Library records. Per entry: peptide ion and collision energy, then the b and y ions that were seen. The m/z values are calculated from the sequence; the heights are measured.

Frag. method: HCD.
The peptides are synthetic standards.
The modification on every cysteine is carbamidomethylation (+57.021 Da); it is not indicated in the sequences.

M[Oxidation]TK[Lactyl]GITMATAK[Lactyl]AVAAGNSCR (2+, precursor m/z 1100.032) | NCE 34
175.1190[999] = y1+
249.0903[321] = b2+
449.2065[917] = b3+
506.2279[658] = b4+
593.2460[314] = y5+

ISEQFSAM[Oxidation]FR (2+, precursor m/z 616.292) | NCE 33
175.1190[274] = y1+
201.1234[562] = b2+
314.1496[40] = y5++
322.1874[169] = y2+
330.1660[51] = b3+
387.6838[36] = y6++
451.7131[11] = y7++
458.2245[67] = b4+
469.2228[182] = y3+
540.2599[310] = y4+
605.2930[14] = b5+
627.2919[999] = y5+
774.3604[991] = y6+
902.4189[440] = y7+
1031.4615[247] = y8+
1118.4935[475] = y9+

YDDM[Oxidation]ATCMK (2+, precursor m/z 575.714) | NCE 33
147.1128[697] = y1+
278.1533[503] = y2+
279.0975[999] = b2+
394.1245[831] = b3+
541.1599[135] = b4+
612.1970[59] = b5+
713.2447[51] = b6+

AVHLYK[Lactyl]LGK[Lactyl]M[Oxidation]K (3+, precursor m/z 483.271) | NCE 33
147.1128[400] = y1+
171.1128[95] = b2+
294.1482[390] = y2+
308.1717[913] = b3+
332.6885[55] = y5++
421.2558[999] = b4+
494.2643[69] = y3+
551.2858[943] = y4+
584.3191[567] = b5+
664.3698[484] = y5+
784.4352[325] = b6+

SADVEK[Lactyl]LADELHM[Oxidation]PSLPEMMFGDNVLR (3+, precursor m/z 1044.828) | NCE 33
159.0764[128] = b2+
175.1190[510] = y1+
274.1034[545] = b3+
288.2030[232] = y2+
373.1718[167] = b4+
501.3144[314] = y4+
502.2144[91] = b5+
654.8074[142] = y11++
673.3628[234] = y6+
702.3304[162] = b6+
820.4312[296] = y7+
945.4390[107] = y16++
951.4717[196] = y8+
1001.4786[82] = b9+
1082.5122[292] = y9+
1211.5547[339] = y10+
1308.6075[999] = y11+
1316.5845[122] = b23++
1380.6558[160] = y23++
1380.6642[160] = b12+
1605.7764[441] = y14+

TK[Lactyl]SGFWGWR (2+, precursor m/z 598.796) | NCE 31
175.1190[318] = y1+
302.1711[318] = b2+
361.1983[94] = y2+
389.2031[118] = b3+
418.2197[146] = y3+
446.2245[6] = b4+
448.2141[22] = y7++
548.2722[63] = y8++
593.2930[22] = b5+
604.2991[130] = y4+
751.3674[45] = y5+
808.3889[248] = y6+
895.4210[999] = y7+
1095.5370[82] = y8+

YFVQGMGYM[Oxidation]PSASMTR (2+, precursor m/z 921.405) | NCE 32
175.1190[515] = y1+
311.1390[603] = b2+
407.2071[34] = y3+
410.2074[264] = b3+
448.7019[33] = y8++
494.2391[186] = y4+
530.2335[47] = y9++
538.2660[44] = b4+
565.2762[144] = y5+
595.2875[63] = b5+
652.3083[171] = y6+
749.3610[999] = y7+
896.3964[154] = y8+
1059.4598[53] = y9+
1116.4812[270] = y10+
1247.5217[107] = y11+
1531.6702[29] = y14+

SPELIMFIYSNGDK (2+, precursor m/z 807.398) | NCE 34
147.1128[974] = y1+
314.1347[893] = b3+
683.2995[730] = y6+
796.3835[999] = y7+